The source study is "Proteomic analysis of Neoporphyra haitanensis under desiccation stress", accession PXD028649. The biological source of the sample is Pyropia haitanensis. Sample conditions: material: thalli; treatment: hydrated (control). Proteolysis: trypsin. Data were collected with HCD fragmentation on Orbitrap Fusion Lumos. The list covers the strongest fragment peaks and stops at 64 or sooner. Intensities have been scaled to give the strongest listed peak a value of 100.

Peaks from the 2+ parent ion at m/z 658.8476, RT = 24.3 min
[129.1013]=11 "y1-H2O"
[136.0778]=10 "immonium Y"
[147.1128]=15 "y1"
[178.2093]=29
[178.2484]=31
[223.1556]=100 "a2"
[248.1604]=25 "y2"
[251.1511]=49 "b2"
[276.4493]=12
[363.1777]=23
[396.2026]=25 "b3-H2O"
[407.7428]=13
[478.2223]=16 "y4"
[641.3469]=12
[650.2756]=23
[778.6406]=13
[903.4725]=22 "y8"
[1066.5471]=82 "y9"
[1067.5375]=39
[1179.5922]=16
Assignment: HIYAQIIDDTK, probability 99%
PTMs: none
Elemental formula: C59H93N15O19
Theoretical neutral mass: 1315.6772 Da
Error: +2.6 ppm
Source protein: Large ribosomal subunit protein uL18c (rpl18, M9PRS6)
Observed mass: 1315.681 Da